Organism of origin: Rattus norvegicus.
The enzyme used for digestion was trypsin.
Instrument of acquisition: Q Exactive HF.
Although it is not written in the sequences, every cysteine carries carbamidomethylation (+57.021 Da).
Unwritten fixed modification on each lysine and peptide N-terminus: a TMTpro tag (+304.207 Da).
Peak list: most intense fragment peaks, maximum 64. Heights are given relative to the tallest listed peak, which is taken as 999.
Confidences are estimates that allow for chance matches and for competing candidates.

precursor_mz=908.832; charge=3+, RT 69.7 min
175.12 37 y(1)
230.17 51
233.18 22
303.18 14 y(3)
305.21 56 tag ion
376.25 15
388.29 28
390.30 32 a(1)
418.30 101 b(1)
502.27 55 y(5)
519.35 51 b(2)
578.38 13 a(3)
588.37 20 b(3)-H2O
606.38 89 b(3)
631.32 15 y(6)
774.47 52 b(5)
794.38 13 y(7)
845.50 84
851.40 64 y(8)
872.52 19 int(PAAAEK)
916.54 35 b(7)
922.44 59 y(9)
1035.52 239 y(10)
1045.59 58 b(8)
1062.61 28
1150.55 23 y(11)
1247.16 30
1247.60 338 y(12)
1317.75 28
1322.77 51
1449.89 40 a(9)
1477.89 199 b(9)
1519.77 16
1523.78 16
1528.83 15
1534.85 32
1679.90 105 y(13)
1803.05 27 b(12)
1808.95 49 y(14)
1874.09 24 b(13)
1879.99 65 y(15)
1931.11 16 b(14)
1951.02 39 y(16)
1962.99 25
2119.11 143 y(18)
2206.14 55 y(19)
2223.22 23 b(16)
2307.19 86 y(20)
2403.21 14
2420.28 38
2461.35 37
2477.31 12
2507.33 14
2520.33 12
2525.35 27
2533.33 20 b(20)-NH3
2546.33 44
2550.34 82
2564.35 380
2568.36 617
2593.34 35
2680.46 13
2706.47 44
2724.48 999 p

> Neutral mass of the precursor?
Evaluating 3 × (m/z − 1.00728) gives 2723.474 Da.

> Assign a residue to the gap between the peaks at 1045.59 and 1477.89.
The spacing of 432.30 matches lysine (K) with a TMTpro tag, whose residue mass is 432.30.

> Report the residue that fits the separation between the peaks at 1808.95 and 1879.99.
They sit 71.04 apart, and that matches alanine (A) (residue mass 71.04).

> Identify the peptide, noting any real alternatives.
LTSPAAAEKPDLAGYEAQGAR
Certainty: 99%

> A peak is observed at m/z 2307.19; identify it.
The ion y(20) accounts for m/z 2307.19: the last 20 residues (TSPAAAEKPDLAGYEAQGAR), charge 1+.